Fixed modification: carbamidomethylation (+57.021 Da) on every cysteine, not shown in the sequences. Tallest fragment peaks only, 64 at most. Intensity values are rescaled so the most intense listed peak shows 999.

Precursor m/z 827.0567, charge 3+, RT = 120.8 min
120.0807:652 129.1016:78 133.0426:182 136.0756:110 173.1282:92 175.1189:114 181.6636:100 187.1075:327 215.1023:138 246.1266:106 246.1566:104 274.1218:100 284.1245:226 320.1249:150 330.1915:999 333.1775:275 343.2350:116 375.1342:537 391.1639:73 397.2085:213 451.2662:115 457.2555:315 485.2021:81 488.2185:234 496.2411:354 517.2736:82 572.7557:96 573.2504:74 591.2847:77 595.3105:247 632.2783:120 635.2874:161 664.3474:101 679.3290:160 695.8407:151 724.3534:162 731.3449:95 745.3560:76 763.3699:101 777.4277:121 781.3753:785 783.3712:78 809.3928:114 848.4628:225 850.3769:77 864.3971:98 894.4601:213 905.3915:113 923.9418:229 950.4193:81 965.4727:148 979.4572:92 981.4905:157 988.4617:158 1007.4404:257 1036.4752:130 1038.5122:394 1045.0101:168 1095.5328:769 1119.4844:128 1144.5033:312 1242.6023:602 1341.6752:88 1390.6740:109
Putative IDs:
  GDFALETQFNLVHGSDSAESAQR (90%)
Chemical formula: C105H159N31O39
Share of listed intensity explained: 20%
Protein's organism: Mycobacterium tuberculosis
Precursor neutral mass: 2478.148 Da
Residues whose order the peaks leave open: G1-F3, T7-Q8, F9-V12, S15-Q22
Fragment annotation: {"imm. F": 120.0807, "y1": 175.1189, "b3": 320.1249, "b4": 391.1639, "y11++": 572.7557, "y7-NH3": 731.3449, "y15++": 809.3928, "y17++": 923.9418, "y9": 950.4193, "y18-H2O++": 979.4572, "y18++": 988.4617, "y10": 1007.4404, "y19++": 1045.0101, "y11": 1144.5033}
Another precursor seems to contribute: DVCIFSQDATVFGGSLGEVYGEK (3+, m/z 826.72): b2 215.1023, y3 333.1775, b3 375.1342, b4 488.2185, y4 496.2411, y5 595.3105, b5 635.2874, y6 724.3534, y7 781.3753, b7 850.3769, y8 894.4601, y9 981.4905, y10 1038.5122, y11 1095.5328, y12 1242.6023, y13 1341.6752

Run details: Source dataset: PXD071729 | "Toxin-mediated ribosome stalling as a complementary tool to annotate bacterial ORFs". Species: Mycobacterium tuberculosis H37Rv. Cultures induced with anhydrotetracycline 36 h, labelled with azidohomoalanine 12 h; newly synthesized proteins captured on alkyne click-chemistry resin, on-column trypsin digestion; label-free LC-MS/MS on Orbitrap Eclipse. The digest was prepared with trypsin. The measurements were made on Orbitrap Eclipse.